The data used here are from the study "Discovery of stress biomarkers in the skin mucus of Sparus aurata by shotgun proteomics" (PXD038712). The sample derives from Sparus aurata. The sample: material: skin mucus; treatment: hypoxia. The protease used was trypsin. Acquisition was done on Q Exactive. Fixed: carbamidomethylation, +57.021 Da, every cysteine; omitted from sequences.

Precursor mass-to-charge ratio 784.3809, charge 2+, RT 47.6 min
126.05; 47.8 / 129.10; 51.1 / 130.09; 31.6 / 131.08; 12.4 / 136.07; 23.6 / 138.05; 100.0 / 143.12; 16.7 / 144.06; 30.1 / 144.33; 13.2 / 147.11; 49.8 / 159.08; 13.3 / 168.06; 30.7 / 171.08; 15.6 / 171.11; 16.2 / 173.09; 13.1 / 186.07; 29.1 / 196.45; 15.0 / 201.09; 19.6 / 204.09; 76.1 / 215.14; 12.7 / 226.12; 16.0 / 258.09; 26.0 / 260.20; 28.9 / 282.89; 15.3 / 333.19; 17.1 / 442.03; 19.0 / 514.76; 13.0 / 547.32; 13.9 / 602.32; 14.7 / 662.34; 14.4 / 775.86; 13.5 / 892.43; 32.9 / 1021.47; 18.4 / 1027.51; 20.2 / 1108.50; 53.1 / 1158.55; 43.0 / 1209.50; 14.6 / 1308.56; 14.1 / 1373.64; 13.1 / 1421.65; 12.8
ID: GLSTTSETEDTITGR - 0.90
Mods: none
Elemental formula: C62H106N18O29
Theoretical neutral mass: 1566.7373 Da
Precursor error: +6.3 ppm
Bonds covered: 7 of 14
Protein's organism: Sparus aurata
Peak labels: {"a2": 143.12, "b2": 171.11, "y3": 333.19, "y5": 547.32, "y6": 662.34, "y8": 892.43, "y9": 1021.47, "y10": 1108.50}